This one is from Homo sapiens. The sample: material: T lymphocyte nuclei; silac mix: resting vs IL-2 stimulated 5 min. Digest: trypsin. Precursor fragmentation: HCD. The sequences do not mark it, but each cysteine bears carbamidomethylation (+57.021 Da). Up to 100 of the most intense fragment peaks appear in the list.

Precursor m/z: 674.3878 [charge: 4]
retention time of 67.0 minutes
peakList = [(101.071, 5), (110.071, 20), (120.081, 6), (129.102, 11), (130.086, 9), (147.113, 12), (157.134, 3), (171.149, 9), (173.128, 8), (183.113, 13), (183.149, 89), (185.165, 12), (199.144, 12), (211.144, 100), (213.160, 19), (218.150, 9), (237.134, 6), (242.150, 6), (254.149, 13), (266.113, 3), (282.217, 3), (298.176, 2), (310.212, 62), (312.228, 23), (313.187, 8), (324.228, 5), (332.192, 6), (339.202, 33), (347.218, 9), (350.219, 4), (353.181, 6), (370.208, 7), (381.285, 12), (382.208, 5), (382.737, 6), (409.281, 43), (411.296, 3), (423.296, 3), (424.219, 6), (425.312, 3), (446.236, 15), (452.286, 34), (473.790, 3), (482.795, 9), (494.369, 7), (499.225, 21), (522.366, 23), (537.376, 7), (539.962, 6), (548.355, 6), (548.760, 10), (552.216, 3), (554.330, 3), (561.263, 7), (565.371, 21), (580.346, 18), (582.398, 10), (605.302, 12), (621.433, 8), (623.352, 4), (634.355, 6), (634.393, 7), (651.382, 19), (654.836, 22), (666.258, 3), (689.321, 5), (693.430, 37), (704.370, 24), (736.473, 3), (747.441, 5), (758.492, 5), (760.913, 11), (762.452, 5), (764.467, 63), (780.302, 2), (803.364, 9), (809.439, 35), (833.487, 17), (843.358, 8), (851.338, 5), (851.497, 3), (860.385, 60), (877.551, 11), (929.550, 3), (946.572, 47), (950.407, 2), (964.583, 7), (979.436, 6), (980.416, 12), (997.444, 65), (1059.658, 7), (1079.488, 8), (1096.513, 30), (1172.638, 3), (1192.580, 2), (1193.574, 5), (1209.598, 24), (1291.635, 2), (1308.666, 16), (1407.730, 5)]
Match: LPIQLQALSLPLVVIVHGNQDNNAK
Confidence in the match: 0.99
Other possibilities: none close
Intensity explained: 83%; Protein: Signal transducer and activator of transcription 6 (STAT6, P42226); Protein positions: 399-423; Organism: Homo sapiens; Precursor neutral mass: 2693.522 Da
Peak identities: 211.14: b2, 183.15: a2, 997.44: y9, 764.47: b7, 310.21: internal-PLV, 860.39: y8, 409.28: internal-PLVV, 693.43: b6, 809.44: y15(2+), 452.29: b4, 339.20: internal-PIQ, 1096.51: y10, 704.37: y13(2+), 1209.60: y11, 312.23: internal-LVV, 522.37: internal-PLVVI, 654.84: y12(2+), 565.37: b5, 499.23: y9(2+), 110.07: immonium H, 651.38: internal-PIQLQA, 213.16: internal-LV, 580.35: internal-PIQLQ, 1308.67: y12, 446.24: y4, 199.14: internal-VV, 185.17: internal-LV-CO, 147.11: y1, 605.30: y11(2+), 980.42: y9-NH3, 760.91: y14(2+), 877.55: b8, 129.10: y1-H2O, 548.76: y10(2+), 130.09: y1-NH3, 218.15: y2, 171.15: internal-VV-CO, 803.36: y7, 1079.49: y10-NH3, 621.43: internal-PLVVIV, 843.36: y8-NH3, 313.19: internal-LQA, 964.58: b9, 561.26: y5, 537.38: a5, 1059.66: b10-H2O, 370.21: internal-QLQ, 237.13: internal-VH, 242.15: internal-IQ, 539.96: y15(3+), 979.44: y9-H2O, 332.19: y3, 689.32: y6, 101.07: immonium Q, 747.44: b7-NH3, 1407.73: y13, 324.23: b3, 350.22: internal-IVH, 425.31: internal-LVVI, 736.47: a7, 423.30: internal-LPLV, 411.30: internal-VVIV, 1291.64: y12-NH3, 1192.58: y11-NH3, 298.18: internal-SLP